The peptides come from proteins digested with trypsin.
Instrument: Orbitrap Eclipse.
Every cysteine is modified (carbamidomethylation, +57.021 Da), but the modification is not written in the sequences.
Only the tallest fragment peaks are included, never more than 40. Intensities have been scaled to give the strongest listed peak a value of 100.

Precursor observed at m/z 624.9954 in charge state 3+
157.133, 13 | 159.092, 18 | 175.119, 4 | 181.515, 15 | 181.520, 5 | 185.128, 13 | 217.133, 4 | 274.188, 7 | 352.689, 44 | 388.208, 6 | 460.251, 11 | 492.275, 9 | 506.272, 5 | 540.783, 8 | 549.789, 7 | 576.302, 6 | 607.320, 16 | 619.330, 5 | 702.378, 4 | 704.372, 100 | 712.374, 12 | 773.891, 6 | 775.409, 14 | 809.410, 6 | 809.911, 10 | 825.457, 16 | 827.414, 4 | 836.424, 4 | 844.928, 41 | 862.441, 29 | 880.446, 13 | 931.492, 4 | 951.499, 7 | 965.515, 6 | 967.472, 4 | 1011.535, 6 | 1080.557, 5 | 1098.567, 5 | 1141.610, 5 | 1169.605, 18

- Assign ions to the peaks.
    157.13 a(2)
  159.09 imm. W
  175.12 y(1)
  185.13 b(2)
  274.19 y(2)
  352.69 y(6)(2+)
  388.21 y(7)(2+)
  460.25 y(4)
  506.27 b(10)(2+)
  540.78 b(11)-18(2+)
  549.79 b(11)(2+)
  576.30 b(12)-18(2+)
  607.32 y(5)
  704.37 y(6)
  712.37 b(8)
  773.89 y(14)(2+)
  775.41 y(7)
  809.41 y(15)(2+)
  809.91 y(15)(2+) 13C
  825.46 b(9)
  844.93 y(16)(2+)
  862.44 y(8)
  880.45 y(17)(2+)
  1011.54 b(10)
  1080.56 b(11)-18
  1098.57 b(11)
  1141.61 a(12)
  1169.61 b(12)

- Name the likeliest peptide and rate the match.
  - LAAAGRGDLWSAPFGEVR 99%